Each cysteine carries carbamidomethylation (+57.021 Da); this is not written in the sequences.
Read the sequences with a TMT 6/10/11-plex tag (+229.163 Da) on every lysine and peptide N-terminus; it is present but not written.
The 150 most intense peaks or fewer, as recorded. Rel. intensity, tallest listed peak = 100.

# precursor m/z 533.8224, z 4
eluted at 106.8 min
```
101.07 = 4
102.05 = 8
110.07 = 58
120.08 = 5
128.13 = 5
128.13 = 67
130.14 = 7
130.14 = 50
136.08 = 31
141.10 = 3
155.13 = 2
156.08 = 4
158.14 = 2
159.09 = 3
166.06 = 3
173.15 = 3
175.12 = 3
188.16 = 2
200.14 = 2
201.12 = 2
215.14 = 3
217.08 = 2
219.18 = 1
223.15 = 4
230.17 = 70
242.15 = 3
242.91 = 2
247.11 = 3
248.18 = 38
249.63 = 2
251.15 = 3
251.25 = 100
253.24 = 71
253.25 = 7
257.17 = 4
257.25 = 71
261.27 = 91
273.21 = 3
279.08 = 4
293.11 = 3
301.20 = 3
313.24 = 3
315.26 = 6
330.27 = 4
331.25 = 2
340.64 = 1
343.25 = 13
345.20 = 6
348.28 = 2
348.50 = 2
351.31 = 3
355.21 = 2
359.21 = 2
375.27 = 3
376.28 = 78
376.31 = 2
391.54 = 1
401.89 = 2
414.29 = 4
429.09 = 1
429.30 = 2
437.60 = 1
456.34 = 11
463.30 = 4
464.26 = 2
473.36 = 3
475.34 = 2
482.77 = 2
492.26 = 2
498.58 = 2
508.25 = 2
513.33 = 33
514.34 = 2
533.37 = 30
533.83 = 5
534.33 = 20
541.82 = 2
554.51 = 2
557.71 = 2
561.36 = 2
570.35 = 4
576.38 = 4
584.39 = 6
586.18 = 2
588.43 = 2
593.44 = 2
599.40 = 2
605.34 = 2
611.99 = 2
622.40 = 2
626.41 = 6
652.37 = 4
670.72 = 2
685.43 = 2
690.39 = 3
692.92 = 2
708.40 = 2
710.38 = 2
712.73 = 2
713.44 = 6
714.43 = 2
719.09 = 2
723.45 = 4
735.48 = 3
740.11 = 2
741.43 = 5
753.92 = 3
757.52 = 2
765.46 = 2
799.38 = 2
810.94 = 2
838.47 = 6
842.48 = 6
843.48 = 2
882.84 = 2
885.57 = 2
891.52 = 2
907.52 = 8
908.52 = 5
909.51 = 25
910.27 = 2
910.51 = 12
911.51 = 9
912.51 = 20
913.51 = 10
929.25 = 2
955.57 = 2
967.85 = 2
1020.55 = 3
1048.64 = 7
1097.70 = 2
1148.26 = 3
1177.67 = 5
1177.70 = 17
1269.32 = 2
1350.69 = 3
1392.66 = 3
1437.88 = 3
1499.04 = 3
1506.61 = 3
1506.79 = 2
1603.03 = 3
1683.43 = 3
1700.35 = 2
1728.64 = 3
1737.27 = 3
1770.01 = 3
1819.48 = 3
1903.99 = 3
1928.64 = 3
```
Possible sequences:
1. KGLQYEITDLHK (0.99)
Molecular formula: C89[13C]12H165N20[15N]3O26
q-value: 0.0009
Residues whose order the peaks leave open: K1-L3
Explained peaks:
101.07,imm Q
102.05,imm E
110.07,imm H
128.13,reporter ion
128.13,reporter ion
130.14,reporter ion
130.14,reporter ion
136.08,imm Y
230.17,whole tag
257.17,y2++
376.28,y1+
513.33,y2+
514.34,y2+ iso1
626.41,y3+
723.45,y4-H2O+
741.43,y4+
753.92,b9++
757.52,b3+
842.48,y5+
843.48,y5+ iso1
885.57,b4+
955.57,y6+
1048.64,b5+
1177.70,b6+

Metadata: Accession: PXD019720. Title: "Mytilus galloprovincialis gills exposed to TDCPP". In terms of species, the sample is from Mytilus galloprovincialis. The sample: run type: fraction series; material: gills; mixed conditions: control, solvent control (acetone) and TDCPP 10 µg/L at 7 and 28 days; extract: high pH reversed-phase peptide fraction; fraction: fraction 6. The digestion used trypsin. Source instrument: LTQ Orbitrap Elite.